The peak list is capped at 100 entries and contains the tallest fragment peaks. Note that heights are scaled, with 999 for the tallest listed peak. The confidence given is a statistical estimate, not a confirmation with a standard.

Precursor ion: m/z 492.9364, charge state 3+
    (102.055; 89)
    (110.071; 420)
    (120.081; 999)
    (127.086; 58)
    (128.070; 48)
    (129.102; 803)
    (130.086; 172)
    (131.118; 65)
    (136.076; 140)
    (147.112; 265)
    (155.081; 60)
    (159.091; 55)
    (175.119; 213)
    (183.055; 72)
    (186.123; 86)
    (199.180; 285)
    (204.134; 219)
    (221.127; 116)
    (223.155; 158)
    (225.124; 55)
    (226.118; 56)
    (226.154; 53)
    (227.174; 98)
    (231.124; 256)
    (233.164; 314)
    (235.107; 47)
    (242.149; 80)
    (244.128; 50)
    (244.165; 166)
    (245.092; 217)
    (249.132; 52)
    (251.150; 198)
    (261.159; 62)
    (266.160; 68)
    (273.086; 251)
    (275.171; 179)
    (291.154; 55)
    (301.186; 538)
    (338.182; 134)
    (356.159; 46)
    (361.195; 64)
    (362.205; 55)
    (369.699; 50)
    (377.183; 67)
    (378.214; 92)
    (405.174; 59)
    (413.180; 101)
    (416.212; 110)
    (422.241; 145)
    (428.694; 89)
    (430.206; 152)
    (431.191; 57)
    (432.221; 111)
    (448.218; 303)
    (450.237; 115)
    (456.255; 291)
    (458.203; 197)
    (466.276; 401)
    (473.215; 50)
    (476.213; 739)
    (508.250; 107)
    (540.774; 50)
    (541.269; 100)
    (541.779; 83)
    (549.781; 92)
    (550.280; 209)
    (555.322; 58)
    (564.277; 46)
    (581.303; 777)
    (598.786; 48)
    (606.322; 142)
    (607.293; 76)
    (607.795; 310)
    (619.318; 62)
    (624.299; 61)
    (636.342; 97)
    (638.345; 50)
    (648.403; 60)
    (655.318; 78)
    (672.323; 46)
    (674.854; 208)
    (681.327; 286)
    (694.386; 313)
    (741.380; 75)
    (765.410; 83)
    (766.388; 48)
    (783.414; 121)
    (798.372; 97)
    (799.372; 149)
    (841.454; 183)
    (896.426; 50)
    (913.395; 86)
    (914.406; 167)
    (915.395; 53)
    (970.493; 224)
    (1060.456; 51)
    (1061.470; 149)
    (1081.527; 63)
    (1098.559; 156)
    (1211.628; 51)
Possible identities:
  KHLQEFIDKYR (confident)
Mods: none | Backbone bonds with an ion: 10 of 10 | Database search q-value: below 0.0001 | Protein match: Protein GCN20 (GCN20, P43535) | Protein positions: 476-486 | Organism: Saccharomyces cerevisiae | Residues the ladder does not order: none
Fragment assignments:
mz,ion
102.055,immonium E
110.071,immonium H
120.081,immonium F
136.076,immonium Y
175.119,y1
249.132,b2-NH3
266.160,b2
291.154,y4^2
338.182,y2
405.174,int(QEF)
450.237,y10^3
466.276,y3
508.250,int(HLQE)
540.774,y8-H2O^2
541.269,y8-NH3^2
549.781,y8^2
564.277,y4-NH3
581.303,y4
606.322,y9^2
619.318,b5-NH3
636.342,b5
674.854,y10^2
694.386,y5
765.410,b6-H2O
766.388,b6-NH3
783.414,b6
841.454,y6
970.493,y7
1081.527,y8-NH3
1098.559,y8
1211.628,y9

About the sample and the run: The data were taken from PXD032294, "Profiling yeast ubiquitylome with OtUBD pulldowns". Species sampled: Saccharomyces cerevisiae. Sample conditions: material: whole cell lysate, affinity pulldown eluate; medium: YPD; time: mid-exponential phase. The digest was prepared with trypsin. Mass spectrometer: Q Exactive.